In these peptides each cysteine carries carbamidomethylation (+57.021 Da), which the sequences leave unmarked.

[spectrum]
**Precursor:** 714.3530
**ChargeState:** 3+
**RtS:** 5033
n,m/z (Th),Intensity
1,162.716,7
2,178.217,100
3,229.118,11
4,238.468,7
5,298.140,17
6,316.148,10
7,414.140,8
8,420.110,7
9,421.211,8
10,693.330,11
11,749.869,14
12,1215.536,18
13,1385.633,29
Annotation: 1215.536 y9 | 1385.633 y11 +GI | 693.330 y11++ | 749.869 y12++ +I | 316.148 b3 +DSL | 298.140 b3-H2O
Top candidate: DSLVDIIGICK[GG]SYEDATK [toss-up, 55%]; alternatively something else [toss-up, 45%]
Precursor neutral mass: 2140.037 Da

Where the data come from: Sample origin: Homo sapiens. Experimental condition: strain: HEK293T; material: cells; genotype: mysterin RING finger and ATPase mutant (H4014N/K2426A/K2775A) overexpression; extract: K-ε-GG ubiquitin remnant peptide enrichment. Digestion was done with trypsin. For these measurements the instrument was Orbitrap Fusion Lumos and fragmentation was done by HCD.